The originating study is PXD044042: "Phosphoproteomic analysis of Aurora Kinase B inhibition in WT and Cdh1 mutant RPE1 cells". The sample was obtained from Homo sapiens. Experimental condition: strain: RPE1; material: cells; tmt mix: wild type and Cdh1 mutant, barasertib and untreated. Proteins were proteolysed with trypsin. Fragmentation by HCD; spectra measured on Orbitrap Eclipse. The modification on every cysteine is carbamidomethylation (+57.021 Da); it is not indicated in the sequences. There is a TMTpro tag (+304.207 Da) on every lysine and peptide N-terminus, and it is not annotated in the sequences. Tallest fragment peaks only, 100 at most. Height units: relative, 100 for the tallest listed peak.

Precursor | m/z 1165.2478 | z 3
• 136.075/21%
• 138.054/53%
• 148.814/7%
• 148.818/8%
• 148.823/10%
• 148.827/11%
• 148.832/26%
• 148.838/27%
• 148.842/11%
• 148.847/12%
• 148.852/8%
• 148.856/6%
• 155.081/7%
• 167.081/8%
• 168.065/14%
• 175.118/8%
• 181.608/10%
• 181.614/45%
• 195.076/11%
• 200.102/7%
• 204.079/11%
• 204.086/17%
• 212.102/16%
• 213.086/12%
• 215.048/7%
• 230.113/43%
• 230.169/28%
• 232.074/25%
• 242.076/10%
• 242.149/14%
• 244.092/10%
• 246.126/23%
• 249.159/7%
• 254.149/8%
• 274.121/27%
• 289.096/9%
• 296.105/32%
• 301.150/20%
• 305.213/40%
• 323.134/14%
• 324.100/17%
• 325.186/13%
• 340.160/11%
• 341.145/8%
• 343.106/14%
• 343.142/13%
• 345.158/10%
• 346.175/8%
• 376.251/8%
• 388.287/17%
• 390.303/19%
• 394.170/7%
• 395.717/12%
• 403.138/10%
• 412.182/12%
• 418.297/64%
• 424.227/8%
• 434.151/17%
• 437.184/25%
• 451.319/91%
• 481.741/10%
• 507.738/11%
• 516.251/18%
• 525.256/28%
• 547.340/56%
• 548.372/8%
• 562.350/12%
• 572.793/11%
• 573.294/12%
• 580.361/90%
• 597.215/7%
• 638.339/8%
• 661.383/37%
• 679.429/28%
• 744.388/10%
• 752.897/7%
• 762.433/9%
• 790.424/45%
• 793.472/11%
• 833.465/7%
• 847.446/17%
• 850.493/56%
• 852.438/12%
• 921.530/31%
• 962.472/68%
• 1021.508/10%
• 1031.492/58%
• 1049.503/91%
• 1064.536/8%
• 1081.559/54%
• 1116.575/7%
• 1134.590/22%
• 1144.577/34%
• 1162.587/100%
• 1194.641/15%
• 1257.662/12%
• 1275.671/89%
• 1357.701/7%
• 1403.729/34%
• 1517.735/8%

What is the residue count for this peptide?
Its length is 25 residues.

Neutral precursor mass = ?
First m/z − 1.00728, then × 3: 3492.722 Da.

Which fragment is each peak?
y1 +K 451.32 | y2 +E 580.36 | y3 +V 679.43 | y4 +N 793.47 | y5 +G 850.49 | y6 +A 921.53 | y7 +C 1081.56 | y8 +I 1194.64 | y9 +Y 1357.70 | y10 +C 1517.74 | b1 +L 418.30 | b2 +E 547.34 | b3 +N 661.38 | b4 +E 790.42 | b5 +G 847.45 | b6 +D 962.47 | b7 +S 1049.50 | b8 +L 1162.59 | b9 +L 1275.67 | b10 +Q 1403.73 | y2-18 562.35 | y5-17 833.47 | y7-17 1064.54 | b7-18 1031.49 | b8-18 1144.58 | b9-18 1257.66 | a1 390.30 | a4 762.43 | a7 1021.51 | a8 1134.59 | int QA 200.10 | int AC-28 204.08 | int QT-18 212.10 | int QT 230.11 | int AC 232.07 | int LQ 242.15 | int EN 244.09 | int CL-28 246.13 | int CL 274.12 | int CAG 289.10 | int CY-28 296.11 | int TQA 301.15 | int CY 324.10 | int ACL 345.16 | int CAGN 403.14 | int CLC 434.15 | int LCY 437.18 | int CLCY 597.22 | immonium Y 136.08 | tag ion 305.21

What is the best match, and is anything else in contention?
1. LENEGDSLLQTQACLCYICAGNVEK | 99%